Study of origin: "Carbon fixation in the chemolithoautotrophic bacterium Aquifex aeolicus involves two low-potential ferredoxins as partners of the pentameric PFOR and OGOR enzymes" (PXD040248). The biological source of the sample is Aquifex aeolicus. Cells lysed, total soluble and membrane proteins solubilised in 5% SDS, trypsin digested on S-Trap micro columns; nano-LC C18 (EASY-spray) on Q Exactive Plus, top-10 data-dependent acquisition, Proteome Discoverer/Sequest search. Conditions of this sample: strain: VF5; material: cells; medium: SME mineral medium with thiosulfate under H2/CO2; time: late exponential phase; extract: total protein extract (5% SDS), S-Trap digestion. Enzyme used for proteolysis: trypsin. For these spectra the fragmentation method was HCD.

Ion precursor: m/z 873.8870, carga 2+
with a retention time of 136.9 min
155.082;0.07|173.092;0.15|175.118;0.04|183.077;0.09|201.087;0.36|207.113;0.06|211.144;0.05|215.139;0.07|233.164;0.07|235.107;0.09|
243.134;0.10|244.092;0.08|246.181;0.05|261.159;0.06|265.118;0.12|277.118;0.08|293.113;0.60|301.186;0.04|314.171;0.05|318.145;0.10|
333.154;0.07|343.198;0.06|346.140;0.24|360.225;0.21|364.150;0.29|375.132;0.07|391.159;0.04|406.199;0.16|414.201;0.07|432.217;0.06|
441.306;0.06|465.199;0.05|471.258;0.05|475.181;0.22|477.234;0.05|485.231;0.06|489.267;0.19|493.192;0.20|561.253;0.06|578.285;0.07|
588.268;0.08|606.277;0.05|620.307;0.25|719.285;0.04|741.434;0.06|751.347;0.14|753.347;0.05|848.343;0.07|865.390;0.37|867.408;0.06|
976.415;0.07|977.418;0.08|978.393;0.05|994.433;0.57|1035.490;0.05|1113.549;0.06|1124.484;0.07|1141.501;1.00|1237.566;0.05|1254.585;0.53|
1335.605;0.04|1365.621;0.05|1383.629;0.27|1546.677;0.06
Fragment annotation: {"246.181": "y2 +VK", "360.225": "y3 +N", "489.267": "y4 +E", "620.307": "y5 +M", "751.347": "y6 +M", "865.390": "y7 +N", "994.433": "y8 +E", "1141.501": "y9 +F", "1254.585": "y10 +L", "1383.629": "y11 +E", "201.087": "b2 +EA", "364.150": "b3 +Y", "493.192": "b4 +E", "606.277": "b5 +L", "753.347": "b6 +F", "343.198": "y3-NH3", "471.258": "y4-H2O", "976.415": "y8-H2O", "1124.484": "y9-NH3", "1237.566": "y10-NH3", "1365.621": "y11-H2O", "183.077": "b2-H2O", "346.140": "b3-H2O", "475.181": "b4-H2O", "588.268": "b5-H2O", "173.092": "a2", "465.199": "a4", "578.285": "a5", "207.113": "int AY-CO", "215.139": "int EL-CO", "233.164": "int LF-CO", "235.107": "int AY", "243.134": "int EL", "244.092": "int EN", "261.159": "int LF", "265.118": "int YE-CO", "277.118": "int FE", "293.113": "int YE", "375.132": "int ENM", "391.159": "int FEN", "406.199": "int YEL", "477.234": "int AYEL", "977.418": "y8-H2O M+1"}
Likeliest peptide: EAYELFENMMENVK (0.99)
Modifications: none; Calculated monoisotopic mass: 1745.7641 Da; Mass error: -2.6 ppm; Bonds covered: 11 of 13; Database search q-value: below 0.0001; Source protein: Protein translocase subunit SecA (secA, O67718); Residues: 895-908; Neutral mass: 1745.759 Da; Order not shown by the fragments: E1-A2, V13-K14